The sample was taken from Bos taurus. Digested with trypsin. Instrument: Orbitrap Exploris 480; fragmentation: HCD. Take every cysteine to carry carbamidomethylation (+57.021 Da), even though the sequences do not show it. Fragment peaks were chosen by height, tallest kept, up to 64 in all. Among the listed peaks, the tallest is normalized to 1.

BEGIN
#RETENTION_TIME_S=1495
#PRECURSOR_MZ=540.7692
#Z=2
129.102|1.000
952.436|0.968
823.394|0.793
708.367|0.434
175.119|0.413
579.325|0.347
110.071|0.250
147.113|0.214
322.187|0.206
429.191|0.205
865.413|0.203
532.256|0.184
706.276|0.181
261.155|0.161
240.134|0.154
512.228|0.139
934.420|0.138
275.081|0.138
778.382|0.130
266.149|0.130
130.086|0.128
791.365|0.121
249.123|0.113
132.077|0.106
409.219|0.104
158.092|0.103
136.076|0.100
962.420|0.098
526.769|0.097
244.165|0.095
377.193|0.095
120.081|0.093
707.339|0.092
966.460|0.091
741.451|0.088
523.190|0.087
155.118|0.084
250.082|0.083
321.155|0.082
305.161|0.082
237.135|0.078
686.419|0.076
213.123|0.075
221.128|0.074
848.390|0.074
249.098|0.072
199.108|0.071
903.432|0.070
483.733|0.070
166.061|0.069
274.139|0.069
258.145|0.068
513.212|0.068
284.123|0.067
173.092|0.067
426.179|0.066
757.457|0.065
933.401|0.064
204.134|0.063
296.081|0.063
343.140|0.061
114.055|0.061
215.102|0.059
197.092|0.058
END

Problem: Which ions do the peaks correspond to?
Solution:
175.12: y1 +R
409.22: y3 +AY
579.33: y5 +GI
708.37: y6 +E
823.39: y7 +D
952.44: y8 +E
258.15: b2 +KE
158.09: y1-NH3
321.16: y2-NH3
934.42: y8-H2O
240.13: b2-H2O
532.26: precursor-NH3 2+
136.08: Imm-Y

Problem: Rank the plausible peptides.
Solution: KEDEGIAYR
Reliability: firm

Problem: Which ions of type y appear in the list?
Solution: y1, y3, y5, y6, y7 and y8.